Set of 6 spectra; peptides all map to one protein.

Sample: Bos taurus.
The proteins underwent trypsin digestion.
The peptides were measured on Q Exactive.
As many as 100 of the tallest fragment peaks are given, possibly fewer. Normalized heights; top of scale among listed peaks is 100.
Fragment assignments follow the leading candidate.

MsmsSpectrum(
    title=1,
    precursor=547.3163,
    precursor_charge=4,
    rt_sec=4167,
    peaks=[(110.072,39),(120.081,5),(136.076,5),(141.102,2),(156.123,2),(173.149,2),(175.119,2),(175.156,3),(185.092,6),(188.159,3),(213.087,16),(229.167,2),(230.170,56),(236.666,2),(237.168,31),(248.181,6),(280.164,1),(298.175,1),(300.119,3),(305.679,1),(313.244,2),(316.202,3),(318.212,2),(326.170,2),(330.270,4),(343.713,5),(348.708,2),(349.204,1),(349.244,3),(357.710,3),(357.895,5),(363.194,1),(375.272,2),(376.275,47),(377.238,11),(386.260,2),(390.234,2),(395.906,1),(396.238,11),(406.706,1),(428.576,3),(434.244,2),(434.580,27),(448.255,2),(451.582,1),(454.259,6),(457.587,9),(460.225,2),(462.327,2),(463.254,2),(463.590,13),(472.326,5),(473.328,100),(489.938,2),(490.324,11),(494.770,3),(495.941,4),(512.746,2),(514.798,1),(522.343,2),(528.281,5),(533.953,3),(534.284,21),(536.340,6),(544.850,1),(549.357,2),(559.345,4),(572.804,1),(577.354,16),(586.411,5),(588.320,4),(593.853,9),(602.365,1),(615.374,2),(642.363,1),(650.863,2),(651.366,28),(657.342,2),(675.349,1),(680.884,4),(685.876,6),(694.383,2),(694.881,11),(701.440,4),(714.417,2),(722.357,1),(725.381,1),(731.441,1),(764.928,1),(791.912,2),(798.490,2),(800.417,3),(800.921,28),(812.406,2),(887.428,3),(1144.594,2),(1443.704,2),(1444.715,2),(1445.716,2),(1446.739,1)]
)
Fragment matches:
- 376.275: y1
- 473.328: y2
- 237.168: y2^2
- 586.411: y3
- 701.440: y4
- 798.490: y5
- 377.238: b1
- 490.324: b2
- 577.354: b3
- 714.417: b4
- 357.710: b4^2
- 536.340: b5^2
- 357.895: b5^3
- 593.853: b6^2
- 396.238: b6^3
- 651.366: b7^2
- 434.580: b7^3
- 694.881: b8^2
- 463.590: b8^3
- 495.941: b9^3
- 800.921: b10^2
- 534.284: b10^3
- 559.345: b3-18
- 348.708: b4-18^2
- 642.363: b7-18^2
- 685.876: b8-18^2
- 791.912: b10-18^2
- 349.244: a1
- 462.327: a2
- 549.357: a3
- 185.092: internal-SP
- 213.087: internal-PD
- 300.119: internal-DSP
- 326.170: internal-PDL
- 588.320: internal-K[TMT6plex]DD
- 675.349: internal-K[TMT6plex]DDS
- 725.381: internal-HK[TMT6plex]DD
- 110.072: imm H
- 120.081: imm F
- 230.170: cleaved tag
Peptide call: [TMT6plex]-FLSHK[TMT6plex]DDSPDLPK[TMT6plex] (99%)

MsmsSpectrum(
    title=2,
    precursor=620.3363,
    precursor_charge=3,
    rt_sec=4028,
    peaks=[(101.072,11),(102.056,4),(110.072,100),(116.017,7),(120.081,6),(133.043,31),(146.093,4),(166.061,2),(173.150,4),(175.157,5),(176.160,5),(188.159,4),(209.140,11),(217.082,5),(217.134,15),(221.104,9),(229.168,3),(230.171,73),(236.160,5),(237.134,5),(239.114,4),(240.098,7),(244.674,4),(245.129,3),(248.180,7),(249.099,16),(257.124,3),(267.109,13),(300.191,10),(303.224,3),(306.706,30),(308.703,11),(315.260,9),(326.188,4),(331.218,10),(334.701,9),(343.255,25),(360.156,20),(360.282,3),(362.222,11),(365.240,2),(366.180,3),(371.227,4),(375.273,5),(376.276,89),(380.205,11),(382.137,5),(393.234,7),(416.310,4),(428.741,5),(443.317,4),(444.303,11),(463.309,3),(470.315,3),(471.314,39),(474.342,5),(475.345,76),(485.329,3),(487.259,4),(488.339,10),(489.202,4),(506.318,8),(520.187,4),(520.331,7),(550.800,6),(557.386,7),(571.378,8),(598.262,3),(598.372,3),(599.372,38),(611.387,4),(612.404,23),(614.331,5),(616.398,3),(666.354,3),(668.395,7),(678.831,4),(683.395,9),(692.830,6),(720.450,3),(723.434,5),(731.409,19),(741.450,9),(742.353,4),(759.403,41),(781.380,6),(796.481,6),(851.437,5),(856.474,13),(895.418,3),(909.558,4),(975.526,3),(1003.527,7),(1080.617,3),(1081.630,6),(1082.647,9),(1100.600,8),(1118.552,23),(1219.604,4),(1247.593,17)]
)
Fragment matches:
- 376.276: y1
- 475.345: y2
- 612.404: y3
- 306.706: y3^2
- 741.450: y4
- 371.227: y4^2
- 856.474: y5
- 428.741: y5^2
- 1100.600: y7
- 550.800: y7^2
- 343.255: b1
- 471.314: b2
- 599.372: b3
- 759.403: b4
- 1003.527: b6
- 1118.552: b7
- 1247.593: b8
- 692.830: b9^2
- 723.434: y4-18
- 362.222: y4-18^2
- 315.260: a1
- 443.317: a2
- 571.378: a3
- 731.409: a4
- 975.526: a6
- 1219.604: a8
- 614.331: prec-18^3
- 209.140: internal-HV-28
- 217.134: internal-PF-28
- 237.134: internal-HV
- 239.114: internal-EH-28
- 245.129: internal-PF
- 249.099: internal-EH-18
- 257.124: internal-QQ
- 267.109: internal-EH
- 360.156: internal-PFD
- 366.180: internal-EHV
- 382.137: internal-DEH
- 489.202: internal-PFDE
- 520.187: internal-C[Carbamidomethyl]PFD
- 101.072: imm Q
- 102.056: imm E
- 110.072: imm H
- 120.081: imm F
- 133.043: imm C(cam)
- 230.171: cleaved tag
Peptide call: [TMT6plex]-LQQC[Carbamidomethyl]PFDEHVK[TMT6plex] (99%)

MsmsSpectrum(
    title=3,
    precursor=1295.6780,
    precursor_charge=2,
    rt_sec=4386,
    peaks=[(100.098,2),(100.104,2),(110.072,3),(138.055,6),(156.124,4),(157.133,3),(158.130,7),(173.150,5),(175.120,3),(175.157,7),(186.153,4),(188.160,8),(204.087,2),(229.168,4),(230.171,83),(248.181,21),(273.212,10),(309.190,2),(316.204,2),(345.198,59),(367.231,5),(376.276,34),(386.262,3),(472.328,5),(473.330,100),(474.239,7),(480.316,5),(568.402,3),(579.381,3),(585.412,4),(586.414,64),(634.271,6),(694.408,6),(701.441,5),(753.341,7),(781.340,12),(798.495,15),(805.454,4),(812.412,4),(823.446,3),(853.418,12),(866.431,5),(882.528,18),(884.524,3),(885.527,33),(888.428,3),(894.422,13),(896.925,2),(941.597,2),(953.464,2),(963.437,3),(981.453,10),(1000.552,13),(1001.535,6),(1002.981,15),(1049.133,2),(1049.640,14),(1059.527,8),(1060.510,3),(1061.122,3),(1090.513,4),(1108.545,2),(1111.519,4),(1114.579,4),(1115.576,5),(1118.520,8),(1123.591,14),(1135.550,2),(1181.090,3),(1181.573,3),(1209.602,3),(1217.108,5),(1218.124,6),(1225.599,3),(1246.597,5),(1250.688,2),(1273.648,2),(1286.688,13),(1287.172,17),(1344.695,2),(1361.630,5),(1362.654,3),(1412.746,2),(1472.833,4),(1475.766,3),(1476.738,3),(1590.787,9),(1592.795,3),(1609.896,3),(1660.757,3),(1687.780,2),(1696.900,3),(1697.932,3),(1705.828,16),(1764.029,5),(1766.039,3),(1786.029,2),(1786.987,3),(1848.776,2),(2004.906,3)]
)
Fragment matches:
- 376.276: y1
- 473.330: y2
- 586.414: y3
- 701.441: y4
- 798.495: y5
- 885.527: y6
- 1000.552: y7
- 1115.576: y8
- 1472.833: y9
- 1609.896: y10
- 805.454: y10^2
- 1123.591: y15^2
- 345.198: b1
- 474.239: b2
- 634.271: b3
- 781.340: b4
- 894.422: b5
- 981.453: b6
- 1118.520: b7
- 1475.766: b8
- 1590.787: b9
- 1705.828: b10
- 853.418: b10^2
- 896.925: b11^2
- 1002.981: b13^2
- 1059.527: b14^2
- 568.402: y3-18
- 1114.579: y15-18^2
- 963.437: b6-18
- 888.428: b11-17^2
- 753.341: a4
- 866.431: a5
- 953.464: a6
- 1286.688: prec-18^2
- 1287.172: prec-17^2
- 110.072: imm H
- 230.171: cleaved tag
Peptide call: [TMT6plex]-N[Deamidated]EC[Carbamidomethyl]FLSHK[TMT6plex]DDSPDLPK[TMT6plex] (99%)

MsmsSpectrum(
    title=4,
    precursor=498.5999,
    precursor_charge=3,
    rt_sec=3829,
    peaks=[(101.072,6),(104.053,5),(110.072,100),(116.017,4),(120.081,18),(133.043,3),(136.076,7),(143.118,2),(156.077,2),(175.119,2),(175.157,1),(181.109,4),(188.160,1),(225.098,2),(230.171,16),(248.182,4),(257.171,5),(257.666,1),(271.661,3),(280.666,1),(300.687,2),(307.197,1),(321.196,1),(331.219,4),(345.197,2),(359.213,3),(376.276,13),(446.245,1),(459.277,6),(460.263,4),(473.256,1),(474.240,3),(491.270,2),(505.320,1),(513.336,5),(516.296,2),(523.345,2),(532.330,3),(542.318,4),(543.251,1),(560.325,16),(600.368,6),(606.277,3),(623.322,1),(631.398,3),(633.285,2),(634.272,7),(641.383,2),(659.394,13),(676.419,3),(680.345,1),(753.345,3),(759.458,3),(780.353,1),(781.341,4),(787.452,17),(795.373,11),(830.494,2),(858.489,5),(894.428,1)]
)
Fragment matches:
- 376.276: y1
- 513.336: y2
- 257.171: y2^2
- 600.368: y3
- 300.687: y3^2
- 345.197: b1
- 474.240: b2
- 634.272: b3
- 781.341: b4
- 894.428: b5
- 446.245: a2
- 606.277: a3
- 753.345: a4
- 225.098: internal-SH
- 110.072: imm H
- 120.081: imm F
- 133.043: imm C(cam)
- 230.171: cleaved tag
Peptide call: [TMT6plex]-N[Deamidated]EC[Carbamidomethyl]FLSHK[TMT6plex] (99%)

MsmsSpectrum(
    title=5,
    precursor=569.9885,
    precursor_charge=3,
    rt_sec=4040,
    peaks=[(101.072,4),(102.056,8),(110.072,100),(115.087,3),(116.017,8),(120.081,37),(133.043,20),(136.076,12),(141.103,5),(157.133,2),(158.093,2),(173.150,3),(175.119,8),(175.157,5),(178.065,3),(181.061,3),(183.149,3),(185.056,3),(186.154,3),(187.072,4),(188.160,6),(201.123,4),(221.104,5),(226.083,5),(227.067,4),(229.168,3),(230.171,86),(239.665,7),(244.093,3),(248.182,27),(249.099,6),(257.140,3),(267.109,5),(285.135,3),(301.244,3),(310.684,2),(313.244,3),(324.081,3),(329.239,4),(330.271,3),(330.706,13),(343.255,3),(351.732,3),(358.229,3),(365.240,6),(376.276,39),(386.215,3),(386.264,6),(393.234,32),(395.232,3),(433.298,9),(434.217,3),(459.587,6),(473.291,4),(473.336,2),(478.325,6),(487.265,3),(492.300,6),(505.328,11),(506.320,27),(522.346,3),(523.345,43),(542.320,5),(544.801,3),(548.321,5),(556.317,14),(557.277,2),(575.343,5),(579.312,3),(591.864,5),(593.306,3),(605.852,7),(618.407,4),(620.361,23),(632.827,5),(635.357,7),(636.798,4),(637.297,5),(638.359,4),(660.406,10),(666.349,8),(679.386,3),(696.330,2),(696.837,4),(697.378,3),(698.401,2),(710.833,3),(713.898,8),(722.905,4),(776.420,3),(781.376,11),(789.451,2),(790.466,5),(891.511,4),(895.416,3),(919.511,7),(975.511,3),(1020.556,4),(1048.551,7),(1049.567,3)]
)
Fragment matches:
- 376.276: y1
- 523.345: y2
- 660.406: y3
- 330.706: y3^2
- 789.451: y4
- 395.232: y4^2
- 975.511: y6
- 544.801: y7^2
- 505.328: b2
- 620.361: b3
- 310.684: b3^2
- 790.466: b5
- 919.511: b6
- 1048.551: b7
- 593.306: b8^2
- 506.320: y2-17
- 891.511: a6
- 1020.556: a7
- 102.056: imm E
- 110.072: imm H
- 120.081: imm F
- 230.171: cleaved tag
Peptide call: FK[TMT6plex]DLGEEHFK[TMT6plex] (99%)

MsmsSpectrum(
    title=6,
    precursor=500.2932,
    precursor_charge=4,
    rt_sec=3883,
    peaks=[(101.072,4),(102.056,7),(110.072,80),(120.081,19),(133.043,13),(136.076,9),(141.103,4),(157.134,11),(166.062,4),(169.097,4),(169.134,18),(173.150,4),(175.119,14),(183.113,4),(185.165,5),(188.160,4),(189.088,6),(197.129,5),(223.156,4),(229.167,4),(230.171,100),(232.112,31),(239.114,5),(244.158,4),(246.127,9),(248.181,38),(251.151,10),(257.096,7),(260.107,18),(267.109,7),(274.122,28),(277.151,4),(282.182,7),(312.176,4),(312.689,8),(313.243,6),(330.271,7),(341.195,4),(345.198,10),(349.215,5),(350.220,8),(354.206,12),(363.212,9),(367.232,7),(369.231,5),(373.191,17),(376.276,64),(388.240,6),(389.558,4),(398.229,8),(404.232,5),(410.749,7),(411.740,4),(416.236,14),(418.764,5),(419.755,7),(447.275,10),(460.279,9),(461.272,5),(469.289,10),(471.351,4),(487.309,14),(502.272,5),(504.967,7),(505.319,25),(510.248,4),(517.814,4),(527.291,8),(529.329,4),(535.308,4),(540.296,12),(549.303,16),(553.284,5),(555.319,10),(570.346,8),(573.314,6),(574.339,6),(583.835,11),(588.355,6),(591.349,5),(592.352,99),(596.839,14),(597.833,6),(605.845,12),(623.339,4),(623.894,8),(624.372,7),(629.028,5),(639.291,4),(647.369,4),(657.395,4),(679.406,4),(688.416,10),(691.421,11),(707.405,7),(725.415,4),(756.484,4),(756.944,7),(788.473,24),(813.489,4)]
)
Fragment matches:
- 376.276: y1
- 505.319: y2
- 592.352: y3
- 691.421: y4
- 788.473: y5
- 623.894: y7^2
- 688.416: y8^2
- 756.944: y9^2
- 504.967: y9^3
- 813.489: y10^2
- 629.028: y12^3
- 274.122: b2
- 373.191: b3
- 623.339: b5
- 555.319: b7^2
- 605.845: b8^2
- 404.232: b8^3
- 487.309: y2-18
- 244.158: y2-18^2
- 574.339: y3-18
- 679.406: y8-18^2
- 596.839: b8-18^2
- 246.127: a2
- 345.198: a3
- 169.134: internal-PV-28
- 197.129: internal-PV
- 223.156: internal-LH-28
- 232.112: internal-C[Carbamidomethyl]V-28
- 239.114: internal-HE-28
- 251.151: internal-LH
- 260.107: internal-C[Carbamidomethyl]V
- 267.109: internal-HE
- 350.220: internal-VLH
- 510.248: internal-C[Carbamidomethyl]VLH
- 570.346: internal-EK[TMT6plex]T-18
- 588.355: internal-EK[TMT6plex]T
- 624.372: internal-HEK[TMT6plex]
- 725.415: internal-HEK[TMT6plex]T
- 102.056: imm E
- 110.072: imm H
- 133.043: imm C(cam)
- 230.171: cleaved tag
Peptide call: LC[Carbamidomethyl]VLHEK[TMT6plex]TPVSEK[TMT6plex] (99%)

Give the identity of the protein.
Albumin (ALB, P02769).

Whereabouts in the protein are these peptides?
FKDLGEEHFK (35-44), LQQCPFDEHVK (55-65), NECFLSHK (123-130), NECFLSHKDDSPDLPK (123-138), FLSHKDDSPDLPK (126-138), LCVLHEKTPVSEK (483-495).

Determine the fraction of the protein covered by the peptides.
They cover 50 of 607 residues (8%).